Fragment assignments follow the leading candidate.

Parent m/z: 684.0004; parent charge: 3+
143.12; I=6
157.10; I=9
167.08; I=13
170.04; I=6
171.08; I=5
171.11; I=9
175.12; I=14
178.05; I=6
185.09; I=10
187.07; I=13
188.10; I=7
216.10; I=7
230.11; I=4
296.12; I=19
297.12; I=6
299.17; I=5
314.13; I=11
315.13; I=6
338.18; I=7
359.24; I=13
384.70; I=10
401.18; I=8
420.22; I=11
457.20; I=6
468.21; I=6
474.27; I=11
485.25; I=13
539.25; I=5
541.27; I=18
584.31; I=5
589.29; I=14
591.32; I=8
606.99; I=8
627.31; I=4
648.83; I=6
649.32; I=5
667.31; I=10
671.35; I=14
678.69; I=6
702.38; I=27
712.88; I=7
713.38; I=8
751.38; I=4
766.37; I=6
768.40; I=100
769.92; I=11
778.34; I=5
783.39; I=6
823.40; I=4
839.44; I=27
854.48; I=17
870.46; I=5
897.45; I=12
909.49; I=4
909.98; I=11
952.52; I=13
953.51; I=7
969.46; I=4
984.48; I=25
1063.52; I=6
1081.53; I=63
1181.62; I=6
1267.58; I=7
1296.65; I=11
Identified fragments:
175.12: y1
338.18: y2
485.25: y3
584.31: y4
671.35: y5
768.40: y6
384.70: y6++
897.45: y7
984.48: y8
1081.53: y9
541.27: y9++
1267.58: y11
171.11: b2
627.31: b7
783.39: b9
969.46: b11
751.38: y6-NH3
1063.52: y9-H2O
667.31: b8-NH3
766.37: b9-NH3
823.40: b10-NH3
143.12: a2
157.10: GV internal
167.08: PS-H2O internal
185.09: PS internal
187.07: GE internal
296.12: EPS-H2O internal
299.17: AAGV internal
314.13: EPS internal
315.13: AEN internal
Ranking:
1) VAAENAAGVGEPSEPSVFYR (0.99)
Modified residues: none | Chemical formula: C90H136N24O31 | Calculated monoisotopic mass: 2048.9803 Da | Mass error: -0.5 ppm | From protein: Titin (Ttn, A2ASS6) | Protein positions: 26765-26784
Probably co-isolated: NTQGILKDTQLHLDDALR, charge 3, m/z 684.37; its peaks: b2 216.10, y3 359.24, b4 401.18, y4 474.27, y5 589.29, y6 702.38, y7 839.44, b8 870.46, y8 952.52, y10 1181.62, y11 1296.65

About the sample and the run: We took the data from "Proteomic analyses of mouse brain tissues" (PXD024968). Sample origin: Mus musculus. Enzyme: trypsin. Spectra were acquired by HCD fragmentation; the instrument was Q Exactive HF.